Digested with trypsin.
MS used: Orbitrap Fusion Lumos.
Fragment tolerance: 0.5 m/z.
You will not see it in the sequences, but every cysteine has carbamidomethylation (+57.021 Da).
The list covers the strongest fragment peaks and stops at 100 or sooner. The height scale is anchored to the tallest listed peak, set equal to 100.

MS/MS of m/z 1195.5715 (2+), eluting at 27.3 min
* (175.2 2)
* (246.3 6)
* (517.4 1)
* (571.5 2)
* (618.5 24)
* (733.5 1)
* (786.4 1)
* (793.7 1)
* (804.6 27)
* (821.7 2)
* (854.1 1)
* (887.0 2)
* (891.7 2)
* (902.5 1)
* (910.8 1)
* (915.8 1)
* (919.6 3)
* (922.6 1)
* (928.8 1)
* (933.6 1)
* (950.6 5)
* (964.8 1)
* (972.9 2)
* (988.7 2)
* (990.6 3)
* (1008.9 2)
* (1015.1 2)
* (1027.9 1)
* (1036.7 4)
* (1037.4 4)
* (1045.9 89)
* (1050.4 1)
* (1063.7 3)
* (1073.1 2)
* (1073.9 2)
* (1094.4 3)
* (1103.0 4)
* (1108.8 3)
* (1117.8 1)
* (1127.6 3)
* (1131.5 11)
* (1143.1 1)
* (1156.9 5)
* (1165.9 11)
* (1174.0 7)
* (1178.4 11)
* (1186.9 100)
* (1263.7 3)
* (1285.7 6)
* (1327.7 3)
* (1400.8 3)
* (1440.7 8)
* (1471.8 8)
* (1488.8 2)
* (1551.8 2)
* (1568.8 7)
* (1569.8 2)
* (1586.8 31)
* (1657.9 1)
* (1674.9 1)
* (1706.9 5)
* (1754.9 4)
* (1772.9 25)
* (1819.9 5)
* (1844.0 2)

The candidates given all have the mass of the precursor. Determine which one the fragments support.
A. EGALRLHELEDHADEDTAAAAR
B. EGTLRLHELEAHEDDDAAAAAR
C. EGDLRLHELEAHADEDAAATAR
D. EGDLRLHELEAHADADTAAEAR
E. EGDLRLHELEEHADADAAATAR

EGDLRLHELEAHADADTAAEAR, choice D. The b and y ions that match come to 16 for A, 8 for B, 27 for C, 34 for D and 18 for E.

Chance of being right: 99%
Labelled peaks: 175.2 -> y(1), 246.3 -> y(2), 571.5 -> b(5), 618.5 -> y(6), 733.5 -> y(7), 804.6 -> y(8) or b(7)-17, 919.6 -> y(9), 933.6 -> b(8)-17, 950.6 -> b(8), 990.6 -> y(10), 1063.7 -> b(9), 1108.8 -> b(21)^2, 1127.6 -> y(11), 1131.5 -> y(21)^2, 1186.9 -> precursor-18^2, 1263.7 -> b(11), 1327.7 -> y(13), 1400.8 -> b(12), 1440.7 -> y(14), 1471.8 -> b(13), 1551.8 -> y(15)-18, 1568.8 -> b(14)-18, 1586.8 -> b(14), 1657.9 -> b(15), 1706.9 -> y(16), 1754.9 -> b(16)-18, 1772.9 -> b(16), 1819.9 -> y(17)